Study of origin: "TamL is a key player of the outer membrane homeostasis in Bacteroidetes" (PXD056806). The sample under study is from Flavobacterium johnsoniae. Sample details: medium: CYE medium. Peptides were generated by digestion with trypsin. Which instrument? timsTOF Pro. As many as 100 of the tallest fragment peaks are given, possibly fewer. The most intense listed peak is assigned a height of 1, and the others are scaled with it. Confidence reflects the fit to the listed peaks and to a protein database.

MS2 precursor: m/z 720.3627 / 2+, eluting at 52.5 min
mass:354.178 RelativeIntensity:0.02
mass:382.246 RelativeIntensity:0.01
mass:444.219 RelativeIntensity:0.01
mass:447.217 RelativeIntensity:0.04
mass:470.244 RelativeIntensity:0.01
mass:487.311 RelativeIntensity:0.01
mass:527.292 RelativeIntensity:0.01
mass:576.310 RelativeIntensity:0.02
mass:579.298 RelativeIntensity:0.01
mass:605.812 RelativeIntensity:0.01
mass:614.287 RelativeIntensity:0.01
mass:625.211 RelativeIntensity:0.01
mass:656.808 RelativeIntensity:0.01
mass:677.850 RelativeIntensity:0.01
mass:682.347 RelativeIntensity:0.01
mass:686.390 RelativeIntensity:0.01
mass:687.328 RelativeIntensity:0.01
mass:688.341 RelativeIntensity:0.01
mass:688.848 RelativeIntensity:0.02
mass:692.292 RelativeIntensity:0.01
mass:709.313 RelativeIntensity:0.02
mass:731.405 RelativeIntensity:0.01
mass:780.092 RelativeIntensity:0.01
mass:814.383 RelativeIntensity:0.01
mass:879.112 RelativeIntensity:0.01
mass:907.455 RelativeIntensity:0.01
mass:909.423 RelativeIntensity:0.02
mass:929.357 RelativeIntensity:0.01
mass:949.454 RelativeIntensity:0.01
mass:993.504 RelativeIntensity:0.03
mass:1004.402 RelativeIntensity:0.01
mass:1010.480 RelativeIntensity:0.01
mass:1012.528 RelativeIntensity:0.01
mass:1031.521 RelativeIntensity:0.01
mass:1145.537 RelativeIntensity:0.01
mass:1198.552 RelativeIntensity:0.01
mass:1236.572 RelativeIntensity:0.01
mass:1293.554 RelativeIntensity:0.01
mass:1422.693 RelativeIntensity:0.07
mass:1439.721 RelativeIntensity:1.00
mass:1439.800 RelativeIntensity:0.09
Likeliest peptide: KIGMTSIFDENGK (confidence 0.90)
Modified residues: none; Calculated mass: 1438.7126 Da; Explained intensity: 69%; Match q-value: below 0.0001; Protein: Large ribosomal subunit protein uL3 (rplC, A5FMY1); Location: 8-20; Taxon: Flavobacterium johnsoniae; Neutral mass: 1438.711 Da; Order not shown by the fragments: K1-I2, G3-M4, S6-I7, F8-D9, E10-N11, G12-K13
Fragment assignments:
* 447.217 = y4
* 692.292 = y6-NH3
* 709.313 = y6
* 731.405 = b7
* 909.423 = y8
* 993.504 = b9
* 1010.480 = y9
* 1198.552 = y11
* 1236.572 = b11
* 1439.721 = precursor